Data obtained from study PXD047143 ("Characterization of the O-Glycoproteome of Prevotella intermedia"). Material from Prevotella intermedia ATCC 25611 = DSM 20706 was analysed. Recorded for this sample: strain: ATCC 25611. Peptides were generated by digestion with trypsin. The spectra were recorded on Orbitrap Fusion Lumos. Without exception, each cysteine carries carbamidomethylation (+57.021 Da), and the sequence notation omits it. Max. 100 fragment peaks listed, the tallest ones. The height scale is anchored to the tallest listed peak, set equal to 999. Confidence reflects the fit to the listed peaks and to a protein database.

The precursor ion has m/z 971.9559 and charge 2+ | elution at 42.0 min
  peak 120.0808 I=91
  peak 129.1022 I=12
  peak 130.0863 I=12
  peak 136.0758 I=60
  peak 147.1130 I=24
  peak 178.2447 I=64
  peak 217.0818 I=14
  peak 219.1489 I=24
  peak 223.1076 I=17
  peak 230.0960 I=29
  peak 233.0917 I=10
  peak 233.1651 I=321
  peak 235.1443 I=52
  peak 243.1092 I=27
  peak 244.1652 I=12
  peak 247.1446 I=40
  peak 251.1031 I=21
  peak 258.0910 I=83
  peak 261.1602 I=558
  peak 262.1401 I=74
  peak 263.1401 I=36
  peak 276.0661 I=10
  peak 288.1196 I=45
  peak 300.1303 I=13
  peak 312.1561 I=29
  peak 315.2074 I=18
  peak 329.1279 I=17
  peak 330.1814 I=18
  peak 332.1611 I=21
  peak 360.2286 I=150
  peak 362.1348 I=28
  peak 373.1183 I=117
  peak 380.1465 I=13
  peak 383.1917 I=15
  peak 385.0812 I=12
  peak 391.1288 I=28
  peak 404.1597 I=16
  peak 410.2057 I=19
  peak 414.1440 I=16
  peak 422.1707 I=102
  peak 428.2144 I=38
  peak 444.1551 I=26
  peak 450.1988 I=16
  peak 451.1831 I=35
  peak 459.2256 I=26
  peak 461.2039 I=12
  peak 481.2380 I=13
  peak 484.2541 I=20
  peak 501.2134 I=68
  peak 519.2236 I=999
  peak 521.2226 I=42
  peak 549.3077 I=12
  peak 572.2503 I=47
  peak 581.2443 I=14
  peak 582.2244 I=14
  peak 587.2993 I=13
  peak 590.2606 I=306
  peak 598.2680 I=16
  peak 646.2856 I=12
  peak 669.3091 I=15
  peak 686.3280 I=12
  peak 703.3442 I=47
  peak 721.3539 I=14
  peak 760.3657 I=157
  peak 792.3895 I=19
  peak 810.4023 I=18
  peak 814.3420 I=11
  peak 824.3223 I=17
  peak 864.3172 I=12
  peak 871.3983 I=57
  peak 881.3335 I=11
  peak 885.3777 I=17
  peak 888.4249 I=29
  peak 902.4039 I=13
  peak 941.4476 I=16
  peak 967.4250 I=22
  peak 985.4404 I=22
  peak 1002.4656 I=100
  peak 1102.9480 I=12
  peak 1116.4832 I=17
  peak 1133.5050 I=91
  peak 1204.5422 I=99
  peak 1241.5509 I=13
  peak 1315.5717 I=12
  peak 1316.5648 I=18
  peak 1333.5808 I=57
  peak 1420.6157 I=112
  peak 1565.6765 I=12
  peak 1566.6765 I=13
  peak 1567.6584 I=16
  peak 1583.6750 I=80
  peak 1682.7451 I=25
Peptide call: LFVYSEAMNQGLAPCDK (very high)
Modifications: only the fixed ones
Molecular formula: C85H131N21O27S2
Calculated mass: 1941.8965 Da
Mass error: +0.4 ppm
Matched intensity: 87%
Bonds covered: 15 of 16
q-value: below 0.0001
Residues the ladder does not order: L1-F2
Peak assignments: 120.0808 [imm F]; 129.1022 [y1-H2O]; 130.0863 [y1-NH3]; 136.0758 [imm Y]; 147.1130 [y1]; 217.0818 [SE internal]; 219.1489 [FV-CO internal]; 223.1076 [YS-CO internal]; 230.0960 [PC-CO internal]; 233.0917 [YS-H2O internal]; 233.1651 [a2]; 235.1443 [VY-CO internal]; 243.1092 [NQ internal]; 247.1446 [FV internal]; 251.1031 [YS internal]; 258.0910 [PC internal]; 261.1602 [b2]; 262.1401 [y2]; 263.1401 [VY internal]; 276.0661 [CD internal]; 288.1196 [SEA internal]; 300.1303 [NQG internal]; 329.1279 [APC internal]; 360.2286 [b3]; 362.1348 [YSE-H2O internal]; 373.1183 [PCD internal]; 380.1465 [YSE internal]; 404.1597 [y3-H2O]; 410.2057 [FVY internal]; 422.1707 [y3]; 444.1551 [APCD internal]; 451.1831 [YSEA internal]; 501.2134 [y4-H2O]; 519.2236 [y4]; 572.2503 [y5-H2O]; 590.2606 [y5]; 703.3442 [y6]; 721.3539 [b6-H2O]; 760.3657 [y7]; 792.3895 [b7-H2O]; 810.4023 [b7]; 871.3983 [y8-NH3]; 888.4249 [y8]; 941.4476 [b8]; 985.4404 [y9-NH3]; 1002.4656 [y9]; 1116.4832 [y10-NH3]; 1133.5050 [y10]; 1204.5422 [y11]; 1315.5717 [y12-H2O]; 1316.5648 [y12-NH3]; 1333.5808 [y12]; 1420.6157 [y13]; 1565.6765 [y14-H2O]; 1566.6765 [y14-H2O isotope]; 1583.6750 [y14]; 1682.7451 [y15]